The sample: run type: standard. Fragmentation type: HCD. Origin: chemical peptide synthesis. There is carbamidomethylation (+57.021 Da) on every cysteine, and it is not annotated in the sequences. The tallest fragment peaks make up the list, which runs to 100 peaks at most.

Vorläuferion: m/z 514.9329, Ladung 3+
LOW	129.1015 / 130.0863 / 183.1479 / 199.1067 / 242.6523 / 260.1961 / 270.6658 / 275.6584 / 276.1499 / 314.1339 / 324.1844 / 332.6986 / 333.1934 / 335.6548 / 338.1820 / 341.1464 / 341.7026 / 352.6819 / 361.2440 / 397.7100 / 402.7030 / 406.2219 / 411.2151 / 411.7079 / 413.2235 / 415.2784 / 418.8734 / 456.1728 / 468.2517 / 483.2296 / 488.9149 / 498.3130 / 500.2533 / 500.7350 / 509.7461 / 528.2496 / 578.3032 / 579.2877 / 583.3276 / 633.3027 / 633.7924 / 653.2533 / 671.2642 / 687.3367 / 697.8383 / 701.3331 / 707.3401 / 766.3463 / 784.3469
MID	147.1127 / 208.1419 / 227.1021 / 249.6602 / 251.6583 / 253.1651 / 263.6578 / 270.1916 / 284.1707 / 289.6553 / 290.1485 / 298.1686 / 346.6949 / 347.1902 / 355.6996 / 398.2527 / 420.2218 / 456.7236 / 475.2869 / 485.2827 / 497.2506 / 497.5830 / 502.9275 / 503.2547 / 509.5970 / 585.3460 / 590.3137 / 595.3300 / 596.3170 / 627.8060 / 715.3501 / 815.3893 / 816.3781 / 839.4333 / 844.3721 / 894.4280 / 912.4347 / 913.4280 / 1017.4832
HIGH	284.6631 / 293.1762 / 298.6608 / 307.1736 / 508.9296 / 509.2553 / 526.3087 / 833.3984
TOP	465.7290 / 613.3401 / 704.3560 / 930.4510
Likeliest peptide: IRQQSPENDNTIK (prob. 0.99)
Mods: none; Calculated mass: 1541.7798 Da; Intensity explained: 75%; Cleavages seen: 12 of 12
Ions assigned:
y1-H2O	129.1015
y1-NH3	130.0863
y1	147.1127
internal-PE-CO	199.1067
internal-PE	227.1021
b2-NH3	253.1651
y2	260.1961
b4++	263.6578
b2	270.1916
b5-H2O++	298.1686
b5-NH3++	298.6608
b5++	307.1736
internal-SPE	314.1339
internal-PEN	341.1464
b6-H2O++	346.6949
b6-NH3++	347.1902
y6++	352.6819
b6++	355.6996
y3	361.2440
b3	398.2527
b7-H2O++	411.2151
b7-NH3++	411.7079
internal-RQQ	413.2235
b7++	420.2218
internal-PEND	456.1728
y8-H2O++	456.7236
y8++	465.7290
y4	475.2869
a4	498.3130
internal-RQQS	500.2533
y9-NH3++	500.7350
precursor-H2O+++	508.9296
b4	526.3087
a5	585.3460
y5	590.3137
b5-H2O	595.3300
b5-NH3	596.3170
b5	613.3401
b11-NH3++	633.7924
internal-PENDNT	671.2642
y6	704.3560
y12++	715.3501
y7-H2O	815.3893
y7-NH3	816.3781
y7	833.3984
b7	839.4333
y8-H2O	912.4347
y8-NH3	913.4280
y8	930.4510
y9	1017.4832